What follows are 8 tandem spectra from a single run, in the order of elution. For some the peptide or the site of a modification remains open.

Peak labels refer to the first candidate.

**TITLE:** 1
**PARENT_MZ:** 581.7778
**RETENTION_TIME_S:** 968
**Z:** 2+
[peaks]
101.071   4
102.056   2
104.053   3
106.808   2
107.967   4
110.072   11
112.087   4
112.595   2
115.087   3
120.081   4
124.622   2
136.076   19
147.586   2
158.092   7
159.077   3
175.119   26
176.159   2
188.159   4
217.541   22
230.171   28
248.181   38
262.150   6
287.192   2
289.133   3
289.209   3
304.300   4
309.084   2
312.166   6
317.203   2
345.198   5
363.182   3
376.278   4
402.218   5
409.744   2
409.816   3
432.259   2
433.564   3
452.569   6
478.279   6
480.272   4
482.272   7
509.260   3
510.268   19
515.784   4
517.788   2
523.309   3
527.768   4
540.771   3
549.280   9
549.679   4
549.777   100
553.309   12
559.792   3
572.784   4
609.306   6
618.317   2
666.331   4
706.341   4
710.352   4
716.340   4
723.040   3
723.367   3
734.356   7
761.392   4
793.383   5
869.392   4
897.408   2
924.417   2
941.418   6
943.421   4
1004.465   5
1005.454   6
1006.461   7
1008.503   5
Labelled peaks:
imm E 102.056
imm M 104.053
imm R-NH3 112.087
imm Y 136.076
y1-NH3 158.092
y1 175.119
whole tag 230.171
y2-NH3 289.133
a1 289.209
b1 317.203
b2 480.272
precursor-CH4SO++ 549.777
b3 609.306
b4 710.352
Top candidate: (+229.16)-SYETM(+15.99)MR
Match confidence: 85%

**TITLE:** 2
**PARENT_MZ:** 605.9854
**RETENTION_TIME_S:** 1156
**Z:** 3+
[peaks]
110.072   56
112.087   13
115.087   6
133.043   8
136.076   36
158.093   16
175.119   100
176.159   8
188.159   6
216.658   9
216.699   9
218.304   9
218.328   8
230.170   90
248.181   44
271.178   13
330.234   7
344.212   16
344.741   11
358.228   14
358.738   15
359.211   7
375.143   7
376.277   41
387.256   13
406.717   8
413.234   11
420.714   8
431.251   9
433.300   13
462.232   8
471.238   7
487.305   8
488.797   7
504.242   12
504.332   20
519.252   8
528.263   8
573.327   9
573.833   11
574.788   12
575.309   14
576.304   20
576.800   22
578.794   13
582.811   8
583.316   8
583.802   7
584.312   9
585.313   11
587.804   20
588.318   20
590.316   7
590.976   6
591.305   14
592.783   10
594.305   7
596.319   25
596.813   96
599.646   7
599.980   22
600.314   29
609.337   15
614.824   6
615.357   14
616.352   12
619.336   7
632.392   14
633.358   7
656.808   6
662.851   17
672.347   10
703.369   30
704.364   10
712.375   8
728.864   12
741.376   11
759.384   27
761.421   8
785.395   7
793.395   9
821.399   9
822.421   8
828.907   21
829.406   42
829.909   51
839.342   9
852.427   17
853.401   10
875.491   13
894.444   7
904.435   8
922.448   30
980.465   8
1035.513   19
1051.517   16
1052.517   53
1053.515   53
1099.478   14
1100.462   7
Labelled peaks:
imm H 110.072
whole tag 230.170
b1 344.212
y1 376.277
b5++ 420.714
b6-H2O++ 462.232
b6++ 471.238
y2-NH3 487.305
y2 504.332
b7-H2O++ 519.252
b7++ 528.263
b8++ 592.783
precursor-H2O+++ 599.980
precursor-NH3+++ 600.314
y3-NH3 615.357
y3 632.392
b9++ 656.808
b4 703.369
y4 761.421
b5-H2O 822.421
y5 875.491
Top candidate: (+229.16)-NIMDHTNEQQK(+229.16)
Match confidence: 99%

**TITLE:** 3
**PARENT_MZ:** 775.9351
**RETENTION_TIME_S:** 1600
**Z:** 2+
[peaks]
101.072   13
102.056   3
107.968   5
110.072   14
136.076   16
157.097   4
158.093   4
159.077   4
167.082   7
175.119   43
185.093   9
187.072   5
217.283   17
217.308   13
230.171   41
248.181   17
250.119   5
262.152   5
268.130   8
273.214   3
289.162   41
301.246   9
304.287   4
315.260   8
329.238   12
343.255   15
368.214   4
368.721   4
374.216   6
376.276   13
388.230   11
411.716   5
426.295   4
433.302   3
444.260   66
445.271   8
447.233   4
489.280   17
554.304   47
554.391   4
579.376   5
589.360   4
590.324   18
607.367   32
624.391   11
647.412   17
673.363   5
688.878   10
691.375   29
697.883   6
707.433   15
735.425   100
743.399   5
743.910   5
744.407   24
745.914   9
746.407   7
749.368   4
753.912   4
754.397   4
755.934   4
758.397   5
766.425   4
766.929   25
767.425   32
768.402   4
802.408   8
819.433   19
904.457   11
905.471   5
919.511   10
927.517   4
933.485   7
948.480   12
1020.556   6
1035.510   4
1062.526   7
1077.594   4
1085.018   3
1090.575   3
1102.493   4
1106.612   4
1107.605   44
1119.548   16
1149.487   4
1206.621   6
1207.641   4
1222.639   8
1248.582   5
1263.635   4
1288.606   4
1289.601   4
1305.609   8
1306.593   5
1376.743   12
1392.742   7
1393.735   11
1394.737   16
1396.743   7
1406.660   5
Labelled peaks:
y1-NH3 158.093
y1 175.119
whole tag 230.171
a1 301.246
b1 329.238
b2 444.260
y7++ 554.304
y3 647.412
b8++ 688.878
y4-H2O 744.407
precursor-H2O++ 766.929
precursor-NH3++ 767.425
b6 904.457
PTFDK(+229.16)D internal 933.485
y7-NH3 1090.575
y7 1107.605
y8 1222.639
b8 1376.743
Top candidate: (+229.16)-VDPTFDK(+229.16)DR
Match confidence: 80%

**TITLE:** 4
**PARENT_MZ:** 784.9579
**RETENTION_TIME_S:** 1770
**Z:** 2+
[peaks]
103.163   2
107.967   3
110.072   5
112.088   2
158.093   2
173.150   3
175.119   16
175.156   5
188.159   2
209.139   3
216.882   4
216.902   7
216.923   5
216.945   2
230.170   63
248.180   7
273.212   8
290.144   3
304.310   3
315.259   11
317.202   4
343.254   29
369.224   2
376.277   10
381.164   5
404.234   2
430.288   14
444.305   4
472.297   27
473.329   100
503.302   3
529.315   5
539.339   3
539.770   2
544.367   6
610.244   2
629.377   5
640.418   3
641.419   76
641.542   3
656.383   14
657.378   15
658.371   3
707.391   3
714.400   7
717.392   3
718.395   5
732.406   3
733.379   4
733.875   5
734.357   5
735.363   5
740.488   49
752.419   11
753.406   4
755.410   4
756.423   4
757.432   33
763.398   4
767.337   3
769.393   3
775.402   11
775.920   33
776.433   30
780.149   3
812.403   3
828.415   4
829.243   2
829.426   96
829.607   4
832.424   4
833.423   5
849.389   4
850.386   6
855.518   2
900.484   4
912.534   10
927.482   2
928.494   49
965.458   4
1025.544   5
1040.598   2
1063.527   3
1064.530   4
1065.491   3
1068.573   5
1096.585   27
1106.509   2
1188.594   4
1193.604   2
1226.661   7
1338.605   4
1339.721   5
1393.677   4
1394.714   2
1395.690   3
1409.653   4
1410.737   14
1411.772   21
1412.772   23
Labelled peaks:
whole tag 230.170
a1 315.259
b1 343.254
y1 376.277
a2 444.305
b2 472.297
y2 473.329
b3 529.315
y3 544.367
y4 641.419
b4 657.378
b5 714.400
y5 740.488
b6-NH3 812.403
b6 829.426
y6 855.518
y7 912.534
b7 928.494
b8 1025.544
y8 1040.598
b9 1096.585
y10 1226.661
Top candidate: (+229.16)-LEGQGDVPAPK(+229.16)
Match confidence: 99%

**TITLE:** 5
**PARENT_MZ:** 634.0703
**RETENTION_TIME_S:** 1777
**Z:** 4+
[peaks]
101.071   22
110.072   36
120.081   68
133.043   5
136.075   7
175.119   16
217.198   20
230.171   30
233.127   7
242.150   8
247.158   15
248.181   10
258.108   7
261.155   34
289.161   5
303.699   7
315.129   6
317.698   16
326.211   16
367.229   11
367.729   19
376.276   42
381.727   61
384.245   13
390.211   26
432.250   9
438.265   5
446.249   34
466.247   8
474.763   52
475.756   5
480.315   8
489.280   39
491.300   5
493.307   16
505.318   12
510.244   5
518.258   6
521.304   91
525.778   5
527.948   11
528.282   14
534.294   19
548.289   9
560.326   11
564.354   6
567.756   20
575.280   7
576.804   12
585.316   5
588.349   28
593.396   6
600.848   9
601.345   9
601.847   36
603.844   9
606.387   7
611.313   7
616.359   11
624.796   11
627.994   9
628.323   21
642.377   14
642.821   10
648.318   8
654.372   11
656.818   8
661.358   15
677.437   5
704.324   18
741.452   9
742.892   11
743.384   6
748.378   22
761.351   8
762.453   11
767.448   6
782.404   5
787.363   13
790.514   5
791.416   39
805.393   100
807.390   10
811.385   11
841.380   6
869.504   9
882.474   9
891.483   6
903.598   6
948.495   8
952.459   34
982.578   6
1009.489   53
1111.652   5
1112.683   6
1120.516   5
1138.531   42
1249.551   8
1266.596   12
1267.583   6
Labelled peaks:
imm Q 101.071
imm H 110.072
imm F 120.081
imm C(cam) 133.043
imm Y 136.075
whole tag 230.171
y1 376.276
y2 505.318
b2 518.258
y11+++ 527.948
y11+++ iso1 528.282
y7++ 560.326
b3 575.280
y8++ 603.844
y3 642.377
y9++ 661.358
b4 704.324
y4 741.452
y10++ 742.892
y11-H2O++ 782.404
b5-H2O 787.363
y11++ 791.416
y5 869.504
Top candidate: (+229.16)-QC(+57.02)GETFPYDSHLQVHEK(+229.16)
Match confidence: 99%
Further peaks fit a co-eluting peptide: (+229.16)-PGHLQEGFGC(+57.02)VVTNR, charge 3, m/z 634.00; its peaks: y1 175.119, y2 289.161, b2 384.245, y3 390.211, y4 489.280, b3 521.304, y5 588.349, y6 748.378, y7 805.393, b6 891.483, y9 1009.489, y10 1138.531, y11 1266.596

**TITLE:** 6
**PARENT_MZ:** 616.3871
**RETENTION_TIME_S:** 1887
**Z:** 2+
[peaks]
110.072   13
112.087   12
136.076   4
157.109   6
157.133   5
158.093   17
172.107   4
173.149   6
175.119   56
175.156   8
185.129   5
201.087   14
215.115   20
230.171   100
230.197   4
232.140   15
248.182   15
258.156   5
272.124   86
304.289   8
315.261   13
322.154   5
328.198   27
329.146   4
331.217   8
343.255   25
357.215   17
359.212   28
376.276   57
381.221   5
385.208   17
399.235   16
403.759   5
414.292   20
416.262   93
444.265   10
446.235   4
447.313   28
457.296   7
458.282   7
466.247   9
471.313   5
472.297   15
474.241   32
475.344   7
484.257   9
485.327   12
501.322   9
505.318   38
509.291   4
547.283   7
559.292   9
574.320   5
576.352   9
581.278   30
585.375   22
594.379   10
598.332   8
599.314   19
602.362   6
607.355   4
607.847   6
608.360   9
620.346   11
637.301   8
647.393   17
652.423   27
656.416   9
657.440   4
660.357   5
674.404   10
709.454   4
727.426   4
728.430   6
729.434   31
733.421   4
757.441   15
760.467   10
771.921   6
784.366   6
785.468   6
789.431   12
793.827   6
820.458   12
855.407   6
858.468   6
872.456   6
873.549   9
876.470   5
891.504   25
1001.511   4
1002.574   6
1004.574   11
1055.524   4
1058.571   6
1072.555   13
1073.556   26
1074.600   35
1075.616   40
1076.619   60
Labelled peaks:
whole tag 230.171
a1 331.217
b1 359.212
y1 376.276
y2 447.313
b2 472.297
y3 576.352
b3 585.375
y4 647.393
b4 656.416
y5 760.467
b5 785.468
y6 873.549
Top candidate: (+229.16)-ELIAEAK(+229.16)
Match confidence: 65%
Also possible: (+229.16)-ELLAEAK(+229.16), 20%
These differ only by I and L, which have the same mass.

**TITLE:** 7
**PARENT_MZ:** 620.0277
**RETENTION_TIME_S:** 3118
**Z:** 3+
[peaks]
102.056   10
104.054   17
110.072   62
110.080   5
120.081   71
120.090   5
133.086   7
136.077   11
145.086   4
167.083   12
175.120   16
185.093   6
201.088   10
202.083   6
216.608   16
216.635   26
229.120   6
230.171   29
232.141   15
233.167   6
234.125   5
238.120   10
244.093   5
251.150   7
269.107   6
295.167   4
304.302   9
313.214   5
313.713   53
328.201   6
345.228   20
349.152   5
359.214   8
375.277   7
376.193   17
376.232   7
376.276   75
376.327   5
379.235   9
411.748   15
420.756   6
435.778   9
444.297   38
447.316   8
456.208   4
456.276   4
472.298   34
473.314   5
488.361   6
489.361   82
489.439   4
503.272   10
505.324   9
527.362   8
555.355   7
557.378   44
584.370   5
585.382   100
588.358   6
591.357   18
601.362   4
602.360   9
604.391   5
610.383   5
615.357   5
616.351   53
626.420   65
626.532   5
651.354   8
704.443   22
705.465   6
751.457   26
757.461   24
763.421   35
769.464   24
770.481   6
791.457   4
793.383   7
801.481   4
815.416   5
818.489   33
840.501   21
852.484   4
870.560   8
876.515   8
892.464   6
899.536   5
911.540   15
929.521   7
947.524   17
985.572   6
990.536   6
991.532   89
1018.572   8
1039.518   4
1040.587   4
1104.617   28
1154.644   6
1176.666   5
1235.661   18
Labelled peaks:
imm E 102.056
imm F 120.081
y1 175.120
whole tag 230.171
y2 232.141
y3-NH3 328.201
y3 345.228
b1 359.214
y4 444.297
PSAAE internal 456.208
b2 472.298
FLVL internal 473.314
y5 557.378
b3 585.382
y6 704.443
b5-H2O 751.457
b5 769.464
y7 818.489
b6 840.501
b7 911.540
y8-H2O 929.521
y8 947.524
y9 1018.572
b8 1040.587
b9 1154.644
Top candidate: (+229.16)-ELLPSAAENFLVLGR
Match confidence: 99%

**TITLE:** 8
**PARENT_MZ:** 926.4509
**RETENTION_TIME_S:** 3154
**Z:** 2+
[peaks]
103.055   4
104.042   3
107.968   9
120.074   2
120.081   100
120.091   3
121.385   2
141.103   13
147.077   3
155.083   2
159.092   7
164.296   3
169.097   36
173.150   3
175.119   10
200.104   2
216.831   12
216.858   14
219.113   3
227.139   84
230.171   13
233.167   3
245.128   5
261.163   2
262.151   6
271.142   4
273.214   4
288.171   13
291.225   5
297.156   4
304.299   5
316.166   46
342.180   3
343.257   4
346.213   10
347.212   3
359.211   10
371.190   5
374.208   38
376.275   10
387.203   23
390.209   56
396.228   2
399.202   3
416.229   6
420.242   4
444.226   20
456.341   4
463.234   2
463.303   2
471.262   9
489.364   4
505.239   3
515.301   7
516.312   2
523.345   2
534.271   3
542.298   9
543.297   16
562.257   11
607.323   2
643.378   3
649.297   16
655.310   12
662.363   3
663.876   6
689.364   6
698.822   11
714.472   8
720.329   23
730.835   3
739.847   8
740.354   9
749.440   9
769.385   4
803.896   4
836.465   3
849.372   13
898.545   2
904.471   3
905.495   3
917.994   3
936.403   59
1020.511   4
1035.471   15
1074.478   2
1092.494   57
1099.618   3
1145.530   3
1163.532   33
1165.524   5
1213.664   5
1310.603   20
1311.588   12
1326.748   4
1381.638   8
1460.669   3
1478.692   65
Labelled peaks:
imm F 120.081
PA-CO internal 141.103
PA internal 169.097
y1 175.119
AF internal 219.113
b2 227.139
y2-NH3 245.128
y2 262.151
FPA internal 316.166
a3 346.213
b3 374.208
PAFA internal 387.203
y4 390.209
PAFAG internal 444.226
FPAF internal 463.234
b4 471.262
y5 505.239
b5 542.298
PAFAGV internal 543.297
y6 562.257
y7 649.297
b6 689.364
y8 720.329
y16++ 739.847
y16++ iso1 740.354
y9 849.372
y10 936.403
y11 1035.471
y12-H2O 1074.478
y12 1092.494
y13-H2O 1145.530
y13 1163.532
y14 1310.603
y15 1381.638
y16-H2O 1460.669
y16 1478.692
Top candidate: (+42.01)-ALFPAFAGVSEASGDGASR
Match confidence: 99%

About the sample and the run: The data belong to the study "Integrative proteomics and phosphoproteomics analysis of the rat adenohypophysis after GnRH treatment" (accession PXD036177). Species of origin: Rattus norvegicus. Sample details: material: adenohypophysis; multiplexed conditions: negative control and GnRH (gonadorelin) treated. Protease: trypsin. Instrument: Q Exactive HF; fragmentation: HCD.